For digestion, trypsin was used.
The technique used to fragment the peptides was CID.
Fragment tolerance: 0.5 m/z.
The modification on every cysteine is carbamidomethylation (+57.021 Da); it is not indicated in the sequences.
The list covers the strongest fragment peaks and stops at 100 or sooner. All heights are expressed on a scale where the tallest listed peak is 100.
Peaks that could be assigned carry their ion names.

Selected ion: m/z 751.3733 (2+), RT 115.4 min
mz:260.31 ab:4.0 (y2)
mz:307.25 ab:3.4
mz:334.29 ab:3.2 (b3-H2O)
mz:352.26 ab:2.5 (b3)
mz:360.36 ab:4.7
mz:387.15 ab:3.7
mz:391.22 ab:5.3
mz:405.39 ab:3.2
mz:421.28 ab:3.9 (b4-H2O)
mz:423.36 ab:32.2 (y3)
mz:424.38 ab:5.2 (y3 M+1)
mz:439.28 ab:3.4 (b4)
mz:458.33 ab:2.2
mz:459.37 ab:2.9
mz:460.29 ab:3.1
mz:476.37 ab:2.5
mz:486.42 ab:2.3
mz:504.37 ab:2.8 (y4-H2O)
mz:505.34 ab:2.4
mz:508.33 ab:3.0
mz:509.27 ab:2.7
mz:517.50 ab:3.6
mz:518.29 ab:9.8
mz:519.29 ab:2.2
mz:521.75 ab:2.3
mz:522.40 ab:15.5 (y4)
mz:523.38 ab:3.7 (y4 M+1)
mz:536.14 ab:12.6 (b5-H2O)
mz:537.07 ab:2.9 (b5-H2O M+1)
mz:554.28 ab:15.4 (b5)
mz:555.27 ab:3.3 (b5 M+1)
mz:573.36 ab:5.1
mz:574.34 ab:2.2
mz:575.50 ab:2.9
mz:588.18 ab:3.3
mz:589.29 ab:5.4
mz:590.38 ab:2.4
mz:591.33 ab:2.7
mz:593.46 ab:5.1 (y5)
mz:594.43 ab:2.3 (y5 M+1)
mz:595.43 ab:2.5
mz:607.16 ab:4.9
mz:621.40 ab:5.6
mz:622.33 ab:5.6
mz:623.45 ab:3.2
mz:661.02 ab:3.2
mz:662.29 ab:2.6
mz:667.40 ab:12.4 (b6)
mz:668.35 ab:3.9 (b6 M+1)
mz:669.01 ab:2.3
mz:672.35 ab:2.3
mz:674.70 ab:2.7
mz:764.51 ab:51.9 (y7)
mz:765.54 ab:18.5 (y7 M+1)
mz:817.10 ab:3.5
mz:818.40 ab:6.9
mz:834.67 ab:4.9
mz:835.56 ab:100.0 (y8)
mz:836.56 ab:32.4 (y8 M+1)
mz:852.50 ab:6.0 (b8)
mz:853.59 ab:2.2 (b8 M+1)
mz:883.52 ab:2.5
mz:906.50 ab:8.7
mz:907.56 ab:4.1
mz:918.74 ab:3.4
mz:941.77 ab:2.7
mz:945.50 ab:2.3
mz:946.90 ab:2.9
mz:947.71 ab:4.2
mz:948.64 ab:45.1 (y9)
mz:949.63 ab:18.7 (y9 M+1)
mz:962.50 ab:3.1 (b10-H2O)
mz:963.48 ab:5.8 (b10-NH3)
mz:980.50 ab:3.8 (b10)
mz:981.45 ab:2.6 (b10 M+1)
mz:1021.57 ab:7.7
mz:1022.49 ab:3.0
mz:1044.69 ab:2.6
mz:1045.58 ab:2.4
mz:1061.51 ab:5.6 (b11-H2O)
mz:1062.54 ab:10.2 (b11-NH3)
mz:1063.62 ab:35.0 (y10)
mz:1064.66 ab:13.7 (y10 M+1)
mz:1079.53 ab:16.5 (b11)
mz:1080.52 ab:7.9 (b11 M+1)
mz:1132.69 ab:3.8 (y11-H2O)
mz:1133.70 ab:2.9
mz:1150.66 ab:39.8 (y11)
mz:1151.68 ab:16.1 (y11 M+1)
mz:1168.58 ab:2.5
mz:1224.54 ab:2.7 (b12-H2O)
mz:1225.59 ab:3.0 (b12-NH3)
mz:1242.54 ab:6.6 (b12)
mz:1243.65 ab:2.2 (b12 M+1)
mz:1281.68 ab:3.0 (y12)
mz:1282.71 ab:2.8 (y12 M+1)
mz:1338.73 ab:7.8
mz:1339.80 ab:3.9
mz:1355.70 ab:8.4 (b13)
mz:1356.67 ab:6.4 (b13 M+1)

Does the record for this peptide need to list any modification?
None.

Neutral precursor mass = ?
Neutral mass: 1500.732 Da; formula: (m/z − 1.00728) × 2.

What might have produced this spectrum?
YGMSDLANGAVYIK
Probability: 99%

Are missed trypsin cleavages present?
No site was missed.